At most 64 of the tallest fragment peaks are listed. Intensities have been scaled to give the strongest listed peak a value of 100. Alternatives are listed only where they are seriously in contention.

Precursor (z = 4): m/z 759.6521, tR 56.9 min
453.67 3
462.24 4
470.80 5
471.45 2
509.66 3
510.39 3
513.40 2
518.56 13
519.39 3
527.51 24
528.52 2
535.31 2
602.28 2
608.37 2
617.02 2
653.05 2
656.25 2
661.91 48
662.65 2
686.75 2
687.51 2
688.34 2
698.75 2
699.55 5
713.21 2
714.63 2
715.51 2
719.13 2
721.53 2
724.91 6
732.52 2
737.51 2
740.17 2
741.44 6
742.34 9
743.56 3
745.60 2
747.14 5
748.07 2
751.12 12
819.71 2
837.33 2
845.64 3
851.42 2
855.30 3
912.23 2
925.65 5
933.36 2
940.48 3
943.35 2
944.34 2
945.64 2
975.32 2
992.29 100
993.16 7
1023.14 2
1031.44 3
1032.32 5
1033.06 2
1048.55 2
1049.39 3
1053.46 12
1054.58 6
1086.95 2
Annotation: b(10)²⁺ at 527.51 | y(19)³⁺ at 661.91 | y(7) at 751.12 | b(9) at 940.48 | y(19)²⁺ at 992.29 | b(10) at 1053.46 | b(10) isotope at 1054.58
What it could be:
1. GARDQQGNIIPPSVKPGDEVLLPEYGGTK (confidence 99%)
Modifications: none
Elemental formula: C133H215N37O44
Precursor error: +2.3 ppm
Order not fixed by the main ion series: G1-I9, P11-L22, P23-K29

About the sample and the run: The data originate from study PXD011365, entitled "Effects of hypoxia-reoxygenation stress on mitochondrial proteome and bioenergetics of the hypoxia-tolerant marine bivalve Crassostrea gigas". Sample source (organism): Magallana gigas. Cleaved with trypsin. Tandem mass spectra were obtained by CID. The fragment scans are low resolution (about ±0.5 m/z).